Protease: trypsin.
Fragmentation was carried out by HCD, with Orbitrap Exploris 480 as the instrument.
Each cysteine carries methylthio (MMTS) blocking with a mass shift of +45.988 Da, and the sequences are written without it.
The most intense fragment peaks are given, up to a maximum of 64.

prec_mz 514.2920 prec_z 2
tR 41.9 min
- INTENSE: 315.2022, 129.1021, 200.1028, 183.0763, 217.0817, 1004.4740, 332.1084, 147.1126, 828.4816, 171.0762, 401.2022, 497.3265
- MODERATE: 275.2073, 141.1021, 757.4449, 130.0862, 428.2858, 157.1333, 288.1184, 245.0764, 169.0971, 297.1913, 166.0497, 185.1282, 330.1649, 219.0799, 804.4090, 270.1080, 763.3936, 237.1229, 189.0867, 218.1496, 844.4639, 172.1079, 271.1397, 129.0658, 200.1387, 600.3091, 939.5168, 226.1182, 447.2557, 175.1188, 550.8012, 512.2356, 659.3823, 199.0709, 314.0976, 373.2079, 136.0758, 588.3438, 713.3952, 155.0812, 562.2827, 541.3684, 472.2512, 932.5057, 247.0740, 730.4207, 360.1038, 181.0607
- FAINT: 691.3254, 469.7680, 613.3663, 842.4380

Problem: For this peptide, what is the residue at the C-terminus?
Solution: K (lysine).

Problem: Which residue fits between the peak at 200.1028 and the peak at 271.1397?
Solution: The gap amounts to 71.0369; the matching residue is alanine (A) at residue mass 71.0371.

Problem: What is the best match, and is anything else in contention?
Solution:
* AQASEIIPAK - 0.99

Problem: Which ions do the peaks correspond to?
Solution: 129.1021 -> y1-H2O, 130.0862 -> y1-NH3, 147.1126 -> y1, 172.1079 -> a2, 183.0763 -> b2-NH3, 200.1028 -> b2, 200.1387 -> y2-H2O, 218.1496 -> y2, 270.1080 -> internal-ASE-H2O, 271.1397 -> b3, 288.1184 -> internal-ASE, 297.1913 -> y3-H2O, 315.2022 -> y3, 330.1649 -> internal-SEI, 401.2022 -> internal-ASEI, 428.2858 -> y4, 469.7680 -> y9-H2O 2+, 541.3684 -> y5, 757.4449 -> y7, 828.4816 -> y8, 939.5168 -> y9-NH3

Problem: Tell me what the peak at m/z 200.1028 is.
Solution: The peak at m/z 200.1028 belongs to b2, i.e. the first 2 residues (AQ), charge 1+.